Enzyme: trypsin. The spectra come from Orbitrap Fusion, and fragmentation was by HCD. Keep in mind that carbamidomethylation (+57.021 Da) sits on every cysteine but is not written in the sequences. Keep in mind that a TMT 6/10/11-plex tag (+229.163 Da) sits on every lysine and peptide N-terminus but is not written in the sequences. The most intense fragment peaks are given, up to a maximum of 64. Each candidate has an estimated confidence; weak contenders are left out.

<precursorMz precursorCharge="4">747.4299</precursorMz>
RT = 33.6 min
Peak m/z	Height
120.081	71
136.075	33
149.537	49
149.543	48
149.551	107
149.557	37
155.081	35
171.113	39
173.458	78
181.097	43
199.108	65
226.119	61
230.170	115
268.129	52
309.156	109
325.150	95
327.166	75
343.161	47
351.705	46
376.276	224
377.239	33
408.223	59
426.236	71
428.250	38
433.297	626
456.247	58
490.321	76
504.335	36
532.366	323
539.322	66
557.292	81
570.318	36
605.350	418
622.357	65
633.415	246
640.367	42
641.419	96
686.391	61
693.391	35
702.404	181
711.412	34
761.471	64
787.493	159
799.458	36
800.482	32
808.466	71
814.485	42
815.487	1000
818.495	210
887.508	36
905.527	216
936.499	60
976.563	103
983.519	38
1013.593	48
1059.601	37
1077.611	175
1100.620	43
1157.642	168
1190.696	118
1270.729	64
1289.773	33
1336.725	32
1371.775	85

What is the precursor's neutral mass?
Taking the proton mass 1.00728 off the m/z and then multiplying by 4 gives 2985.690 Da.

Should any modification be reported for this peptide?
Modifications to report: none.

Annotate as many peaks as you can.
376.276 is y1 +K, 433.297 is y2 +G, 532.366 is y3 +V, 633.415 is y4 +T, 761.471 is y5 +Q, 818.495 is y6 +G, 905.527 is y7 +S, 976.563 is y8 +A, 1077.611 is y9 +T, 1190.696 is y10 +L, 1289.773 is y11 +V, 808.466 is y15++, 377.239 is b1 +F, 490.321 is b2 +L, 605.350 is b3 +D, 702.404 is b4 +P, 815.487 is b5 +L, 1013.593 is b7 +PT, 1100.620 is b8 +S, 1157.642 is b9 +G, 1270.729 is b10 +I, 1371.775 is b11 +T, 800.482 is y6-H2O, 887.508 is y7-H2O, 1059.601 is y9-H2O, 799.458 is y15-H2O++, 787.493 is a5, 155.081 is int(PG), 171.113 is int(GI), 181.097 is int(PT-H2O), 199.108 is int(PT), 226.119 is int(PGA), 327.166 is int(TPGA), 343.161 is int(PTSG), 426.236 is int(PGATV), 456.247 is int(PTSGI), 539.322 is int(PGATVL), 557.292 is int(PTSGIT), 120.081 is immonium F, 230.170 is whole tag

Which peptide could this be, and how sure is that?
* FLDPLPTSGITPGATVLTASGQTVGK - 99%

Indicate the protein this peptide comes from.
Iron-sulfur cluster assembly factor IBA57, mitochondrial (IBA57, Q5T440), residues 284 to 309.

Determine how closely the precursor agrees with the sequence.
Theory gives m/z 747.4271; the error is then +3.8 ppm.